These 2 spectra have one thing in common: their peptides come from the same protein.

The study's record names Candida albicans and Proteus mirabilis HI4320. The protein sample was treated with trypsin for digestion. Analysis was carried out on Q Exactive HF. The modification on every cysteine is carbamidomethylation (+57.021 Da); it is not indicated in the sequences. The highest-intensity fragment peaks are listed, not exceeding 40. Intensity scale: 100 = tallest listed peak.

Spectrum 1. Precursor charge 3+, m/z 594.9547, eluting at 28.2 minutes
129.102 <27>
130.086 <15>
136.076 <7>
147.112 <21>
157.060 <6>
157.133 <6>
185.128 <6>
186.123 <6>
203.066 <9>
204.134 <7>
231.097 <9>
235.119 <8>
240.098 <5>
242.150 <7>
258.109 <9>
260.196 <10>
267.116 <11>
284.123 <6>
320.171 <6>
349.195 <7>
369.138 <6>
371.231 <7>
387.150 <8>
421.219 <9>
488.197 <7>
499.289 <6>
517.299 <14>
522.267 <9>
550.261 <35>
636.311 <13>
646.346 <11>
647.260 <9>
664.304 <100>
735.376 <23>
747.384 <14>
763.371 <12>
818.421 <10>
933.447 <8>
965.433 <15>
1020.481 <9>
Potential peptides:
  RYTENVSDATEEQIK 99%
Fragment matches:
129.102 <27> [y1-H2O]
130.086 <15> [y1-NH3]
136.076 <7> [immonium Y]
147.112 <21> [y1]
157.060 <6> [n/a]
157.133 <6> [n/a]
185.128 <6> [n/a]
186.123 <6> [n/a]
203.066 <9> [internal-SD]
204.134 <7> [n/a]
231.097 <9> [internal-TE]
235.119 <8> [n/a]
240.098 <5> [internal-EQ-H2O]
242.150 <7> [internal-QI]
258.109 <9> [internal-EQ]
260.196 <10> [y2]
267.116 <11> [n/a]
284.123 <6> [n/a]
320.171 <6> [b2]
349.195 <7> [n/a]
369.138 <6> [internal-EEQ-H2O]
371.231 <7> [y3-NH3]
387.150 <8> [internal-EEQ]
421.219 <9> [b3]
488.197 <7> [internal-TEEQ]
499.289 <6> [y4-H2O]
517.299 <14> [y4]
522.267 <9> [a4]
550.261 <35> [b4]
636.311 <13> [a5]
646.346 <11> [y5]
647.260 <9> [n/a]
664.304 <100> [b5]
735.376 <23> [a6]
747.384 <14> [y6]
763.371 <12> [b6]
818.421 <10> [y7]
933.447 <8> [y8]
965.433 <15> [b8]
1020.481 <9> [y9]

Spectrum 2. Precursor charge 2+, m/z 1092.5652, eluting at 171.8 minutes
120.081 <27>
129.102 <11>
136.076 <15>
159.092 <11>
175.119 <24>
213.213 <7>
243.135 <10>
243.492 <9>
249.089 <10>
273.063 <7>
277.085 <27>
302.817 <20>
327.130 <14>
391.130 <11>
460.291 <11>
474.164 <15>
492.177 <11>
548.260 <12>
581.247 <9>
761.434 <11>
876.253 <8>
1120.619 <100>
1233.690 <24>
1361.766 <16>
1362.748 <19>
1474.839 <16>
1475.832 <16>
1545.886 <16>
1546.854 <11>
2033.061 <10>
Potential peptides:
  M[+15.9949]ENTFALQIPYVMGIIATR 99%
Fragment matches:
120.081 <27> [immonium F]
129.102 <11> [n/a]
136.076 <15> [immonium Y]
159.092 <11> [n/a]
175.119 <24> [y1]
213.213 <7> [n/a]
243.135 <10> [n/a]
243.492 <9> [n/a]
249.089 <10> [a2]
273.063 <7> [n/a]
277.085 <27> [b2]
302.817 <20> [n/a]
327.130 <14> [b3-CH4SO]
391.130 <11> [b3]
460.291 <11> [y4]
474.164 <15> [b4-H2O]
492.177 <11> [b4]
548.260 <12> [n/a]
581.247 <9> [n/a]
761.434 <11> [y7]
876.253 <8> [n/a]
1120.619 <100> [y10]
1233.690 <24> [y11]
1361.766 <16> [y12]
1362.748 <19> [n/a]
1474.839 <16> [y13]
1475.832 <16> [y13 iso1]
1545.886 <16> [y14]
1546.854 <11> [n/a]
2033.061 <10> [n/a]

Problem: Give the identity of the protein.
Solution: Cytochrome D ubiquinol oxidase subunit I (cydA, B4ESR3, Proteus mirabilis).

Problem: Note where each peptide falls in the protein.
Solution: MENTFALQIPYVMGIIATR (280-298), RYTENVSDATEEQIK (359-373).

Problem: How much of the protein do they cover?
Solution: 34 of 522 residues (7%).